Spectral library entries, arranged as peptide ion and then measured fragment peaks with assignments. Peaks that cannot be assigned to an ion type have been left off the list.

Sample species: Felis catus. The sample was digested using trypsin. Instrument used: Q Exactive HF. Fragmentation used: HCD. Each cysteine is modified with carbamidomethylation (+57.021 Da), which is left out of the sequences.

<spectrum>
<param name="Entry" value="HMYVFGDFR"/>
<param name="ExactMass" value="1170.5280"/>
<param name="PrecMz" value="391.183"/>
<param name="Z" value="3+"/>
<mass>120.0811 72.0816 322.1872 414.1601 136.0758 110.0717 269.1064 175.1192 432.1697 494.2337 104.0533 531.2394 158.0925 305.1604 241.1114</mass>
<rel_int>100 41 36 23 22 19 17 12 10 6 6 2 2 2 2</rel_int>
<ann>"imm(F)" "imm(V)" "y2" "b3-H2O" "imm(Y)" "imm(H)" "b2" "y1" "b3" "y4" "imm(M)" "b4" "y1-NH3" "y2-NH3" "a2"</ann>
</spectrum>
How sure: firm, 98%

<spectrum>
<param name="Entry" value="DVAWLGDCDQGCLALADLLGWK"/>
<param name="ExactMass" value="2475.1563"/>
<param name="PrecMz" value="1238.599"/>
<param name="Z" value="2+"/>
<mass>286.1394 390.2139 215.1031 472.2195 802.4472 258.1234 1891.8845 915.5327 187.1080 503.3025 986.5743 1316.7072 616.3842 731.4111 333.1912 444.2247 585.2983 1559.7690 2004.9357 1719.8062 1259.6843 201.1234 230.1297 1099.6345 399.2268 276.0652 229.1194 1834.8424 448.1161 557.3098 171.1137</mass>
<rel_int>100 71 61 49 42 40 37 36 34 34 31 30 30 29 28 26 19 14 14 14 13 12 8 7 6 6 6 6 5 5 5</rel_int>
<ann>"b3" "y3" "b2" "b4" "y7" "int AW" "y17" "y8" "a2" "y4" "y9" "y12" "y5" "y6" "y2" "a4" "b5" "y14" "y18" "y15" "y11" "int DL-CO" "int AW-CO" "y10" "int DLLG" "int DC" "int DL" "y16" "int GDCD" "a5" "int VA"</ann>
</spectrum>
How sure: firm, 99%

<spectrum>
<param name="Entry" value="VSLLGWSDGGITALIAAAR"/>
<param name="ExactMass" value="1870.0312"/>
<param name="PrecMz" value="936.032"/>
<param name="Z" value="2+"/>
<mass>1215.6709 282.1815 1458.7719 1013.6127 159.0919 1128.6404 786.4865 175.1192 1401.7496 388.2310 187.1077 300.1936 201.1232 244.1087 956.5922 685.4405 501.3161 317.1921 614.4026 169.0971 173.1290 1571.8502 899.5769 246.1567 199.1804 227.1756 314.2087 158.0923 296.1980 171.1128 215.1392 228.1342 1197.6682 1440.7496</mass>
<rel_int>100 80 76 63 40 39 35 32 29 26 20 19 16 16 14 13 12 12 11 11 10 10 9 9 9 9 7 6 6 6 5 5 5 4</rel_int>
<ann>"y13" "b3-H2O" "y15" "y11" "imm(W)" "y12" "y8" "y1" "y14" "y4" "b2" "b3" "int SL" "int GW" "y10" "y7" "y5" "y3" "y6" "b2-H2O" "int SL-CO" "y16" "y9" "y2" "int LL-CO" "int LL" "int SLL" "y1-NH3" "int SLL-H2O" "int LG" "int IT" "int GGI" "y13-H2O" "y15-H2O"</ann>
</spectrum>
How sure: firm, 99%

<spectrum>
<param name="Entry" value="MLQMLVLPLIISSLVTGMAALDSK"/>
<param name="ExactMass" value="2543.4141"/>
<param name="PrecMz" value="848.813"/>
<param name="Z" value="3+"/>
<mass>373.1912 234.1452 893.4404 792.3928 324.2287 992.5085 211.1443 716.3834 829.4675 217.1373 349.1721 245.1321 462.2569 533.2933 604.3315 437.3131 617.3159 1039.6038 260.1067 183.1495 504.2307 1279.6593 344.2004 242.1503 735.3701 331.1443 201.1238 1105.5923 1192.6251 1152.6897 472.2577 926.5239 216.1344 361.1532 457.2861 290.1174 1392.7434 213.1602</mass>
<rel_int>100 78 76 70 69 63 62 57 54 52 50 47 46 45 36 34 33 31 29 27 26 24 23 20 16 14 14 14 13 12 12 11 11 10 10 10 10 9</rel_int>
<ann>"b3" "y2" "y9" "y8" "int LPL" "y10" "int LP" "b6" "b7" "a2" "y3" "b2" "y4" "y5" "y6" "int LPLI" "b5" "b9" "int QM" "int LP-CO" "b4" "y13" "int MLV" "int LQ" "y7" "int GMAA" "int IS" "y11" "y12" "b10" "int QMLV" "b8" "y2-H2O" "int TGMA" "int MLVL" "int TGM" "y14" "int LV"</ann>
</spectrum>
How sure: firm, 99%